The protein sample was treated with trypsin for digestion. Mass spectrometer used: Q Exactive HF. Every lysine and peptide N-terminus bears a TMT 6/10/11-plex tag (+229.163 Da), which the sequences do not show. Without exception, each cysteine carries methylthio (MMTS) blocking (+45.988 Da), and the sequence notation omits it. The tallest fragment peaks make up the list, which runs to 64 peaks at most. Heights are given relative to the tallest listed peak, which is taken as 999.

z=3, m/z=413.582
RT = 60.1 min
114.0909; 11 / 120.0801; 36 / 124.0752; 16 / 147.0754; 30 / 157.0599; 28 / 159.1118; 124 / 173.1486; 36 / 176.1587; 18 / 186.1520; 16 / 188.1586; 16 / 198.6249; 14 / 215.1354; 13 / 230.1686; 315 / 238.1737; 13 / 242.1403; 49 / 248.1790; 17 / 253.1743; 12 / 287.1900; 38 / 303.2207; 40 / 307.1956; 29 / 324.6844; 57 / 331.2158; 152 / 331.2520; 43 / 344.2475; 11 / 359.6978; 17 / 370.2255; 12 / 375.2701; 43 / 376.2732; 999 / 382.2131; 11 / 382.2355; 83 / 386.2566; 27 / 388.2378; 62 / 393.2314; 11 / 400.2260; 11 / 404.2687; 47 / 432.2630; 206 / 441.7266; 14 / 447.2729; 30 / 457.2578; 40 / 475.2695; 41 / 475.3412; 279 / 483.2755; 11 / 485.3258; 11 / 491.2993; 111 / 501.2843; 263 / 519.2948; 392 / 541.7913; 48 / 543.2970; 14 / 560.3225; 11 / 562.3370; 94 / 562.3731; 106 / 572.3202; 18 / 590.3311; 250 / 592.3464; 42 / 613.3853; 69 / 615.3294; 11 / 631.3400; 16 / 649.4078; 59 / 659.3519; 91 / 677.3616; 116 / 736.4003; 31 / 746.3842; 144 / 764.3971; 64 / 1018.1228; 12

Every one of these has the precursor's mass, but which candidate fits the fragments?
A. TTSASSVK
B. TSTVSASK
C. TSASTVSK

Candidate A. Matched fragment ions of the b and y series: 11 for A, 3 for B and 4 for C.

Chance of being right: 0.99
Identified fragments:
y1	376.2732
y2	475.3412
y2^2+	238.1737
y3	562.3731
y4	649.4078
b1	331.2158
b2	432.2630
b3	519.2948
b4	590.3311
b5	677.3616
b6	764.3971
b3-H2O	501.2843
b4-H2O	572.3202
b5-H2O	659.3519
b6-H2O	746.3842
a1	303.2207
a2	404.2687
a3	491.2993
a4	562.3370
a6	736.4003
whole tag	230.1686